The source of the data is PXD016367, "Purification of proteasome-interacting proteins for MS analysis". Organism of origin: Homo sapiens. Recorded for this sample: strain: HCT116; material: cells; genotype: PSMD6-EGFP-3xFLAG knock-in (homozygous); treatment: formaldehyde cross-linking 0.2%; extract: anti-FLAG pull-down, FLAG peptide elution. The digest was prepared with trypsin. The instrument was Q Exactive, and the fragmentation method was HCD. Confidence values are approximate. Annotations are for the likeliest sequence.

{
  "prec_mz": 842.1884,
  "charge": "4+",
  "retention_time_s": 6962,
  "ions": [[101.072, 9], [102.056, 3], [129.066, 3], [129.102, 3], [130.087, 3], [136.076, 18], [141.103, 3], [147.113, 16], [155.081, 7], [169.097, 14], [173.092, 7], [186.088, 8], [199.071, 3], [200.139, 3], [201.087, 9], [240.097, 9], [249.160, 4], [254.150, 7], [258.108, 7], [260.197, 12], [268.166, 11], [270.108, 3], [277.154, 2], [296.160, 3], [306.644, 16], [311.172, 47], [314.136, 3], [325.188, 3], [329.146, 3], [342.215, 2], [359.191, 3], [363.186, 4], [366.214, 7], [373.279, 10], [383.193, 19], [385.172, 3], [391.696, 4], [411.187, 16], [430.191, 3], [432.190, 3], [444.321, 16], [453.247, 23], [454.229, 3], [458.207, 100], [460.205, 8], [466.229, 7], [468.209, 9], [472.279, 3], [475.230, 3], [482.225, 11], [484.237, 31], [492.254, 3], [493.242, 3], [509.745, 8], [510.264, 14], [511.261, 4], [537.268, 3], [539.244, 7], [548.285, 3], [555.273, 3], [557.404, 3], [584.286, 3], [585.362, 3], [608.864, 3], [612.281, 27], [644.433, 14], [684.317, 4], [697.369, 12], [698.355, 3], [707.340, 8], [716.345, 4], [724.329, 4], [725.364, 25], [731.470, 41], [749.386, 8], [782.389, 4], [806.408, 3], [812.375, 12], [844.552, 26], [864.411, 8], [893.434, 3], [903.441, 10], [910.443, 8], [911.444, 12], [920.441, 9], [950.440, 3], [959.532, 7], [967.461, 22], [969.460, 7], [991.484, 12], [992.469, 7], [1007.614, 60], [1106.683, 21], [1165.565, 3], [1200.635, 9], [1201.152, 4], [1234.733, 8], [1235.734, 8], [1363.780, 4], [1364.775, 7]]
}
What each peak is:
ion	m/z
y1	147.113
y2	260.197
y3	373.279
y4	444.321
y5	557.404
y6	644.433
y7	731.470
y8	844.552
y9	1007.614
y10	1106.683
y11	1234.733
y12	1363.780
y18(2+)	959.532
b3	254.150
b4	311.172
b5	458.207
b7	612.281
b8	725.364
b9	782.389
b10	910.443
b11	967.461
y1-H2O	129.102
y1-NH3	130.087
y11-H2O(2+)	608.864
b7-CH4SO	548.285
b11-NH3	950.440
a7	584.286
a8	697.369
int. AP-CO	141.103
int. PG	155.081
int. AP	169.097
int. TA	173.092
int. GQ	186.088
int. AE	201.087
int. EQ-H2O	240.097
int. YI-CO	249.160
int. EQ	258.108
int. PGL	268.166
int. YI	277.154
int. PPT	296.160
int. PTD	314.136
int. PGLG	325.188
int. AEQ	329.146
int. SSLA	359.191
int. PAVD	383.193
int. PTDA	385.172
int. PPTD	411.187
int. TAEQ	430.191
int. PGLGQ	453.247
int. PPTDA	482.225
int. PAVDT	484.237
int. PGLGQG	510.264
imm Q	101.072
imm E	102.056
imm Y	136.076
y11+i	1235.734
y12+i	1364.775
Putative peptide: [Delta:H(2)C(2)]-LGGGM[Oxidation]PGLGQGPPTDAPAVDTAEQVYISSLALLK, very likely
PTMs: an acetaldehyde adduct on the N-terminus and oxidation on M5
Calculated mass: 3364.7225 Da
Explained intensity: 76%
Backbone bonds with an ion: 21 of 33
Protein match: 26S proteasome non-ATPase regulatory subunit 14 (PSMD14, O00487)
Position in protein: 7-40
Taxon: Homo sapiens
Measured neutral mass: 3364.724 Da